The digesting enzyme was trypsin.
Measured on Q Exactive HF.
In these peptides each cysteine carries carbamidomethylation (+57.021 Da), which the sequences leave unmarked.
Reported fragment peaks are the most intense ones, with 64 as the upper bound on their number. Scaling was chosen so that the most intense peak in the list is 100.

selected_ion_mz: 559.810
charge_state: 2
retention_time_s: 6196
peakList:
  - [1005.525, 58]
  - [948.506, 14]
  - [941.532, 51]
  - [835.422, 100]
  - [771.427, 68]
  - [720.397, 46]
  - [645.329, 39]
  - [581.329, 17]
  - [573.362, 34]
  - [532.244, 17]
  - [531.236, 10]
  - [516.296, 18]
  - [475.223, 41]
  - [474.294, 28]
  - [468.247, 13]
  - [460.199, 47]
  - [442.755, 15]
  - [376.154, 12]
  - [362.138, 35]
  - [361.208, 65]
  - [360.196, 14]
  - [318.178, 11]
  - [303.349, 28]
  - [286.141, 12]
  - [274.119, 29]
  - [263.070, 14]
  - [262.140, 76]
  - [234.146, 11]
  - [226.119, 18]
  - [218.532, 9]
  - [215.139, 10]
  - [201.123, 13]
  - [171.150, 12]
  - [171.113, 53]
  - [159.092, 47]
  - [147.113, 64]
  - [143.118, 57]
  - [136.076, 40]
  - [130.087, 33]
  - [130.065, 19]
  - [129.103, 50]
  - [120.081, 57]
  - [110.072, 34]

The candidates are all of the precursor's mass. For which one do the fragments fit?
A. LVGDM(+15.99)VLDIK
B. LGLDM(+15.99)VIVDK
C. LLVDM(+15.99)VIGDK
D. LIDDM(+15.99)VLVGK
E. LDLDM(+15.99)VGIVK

Option B: LGLDM(+15.99)VIVDK. In terms of matched b and y ions, the counts are 3 for A, 11 for B, 3 for C, 2 for D and 2 for E.

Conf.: 0.99
Marked peaks: 835.42 (y(7)), 262.14 (y(2)), 771.43 (y(7)-CH4SO), 361.21 (y(3)), 147.11 (y(1)), 1005.53 (y(9)), 143.12 (a(2)), 171.11 (b(2)), 941.53 (y(9)-CH4SO), 129.10 (y(1)-H2O), 720.40 (y(6)), 475.22 (int(LDM(+15.99)V)), 645.33 (b(6)), 362.14 (int(DM(+15.99)V)), 573.36 (y(5)), 130.09 (y(1)-NH3), 474.29 (y(4)), 581.33 (b(6)-CH4SO), 263.07 (int(DM(+15.99))), 360.20 (int(M(+15.99)VI)), 948.51 (y(8)), 376.15 (int(LDM(+15.99))), 286.14 (int(GLD))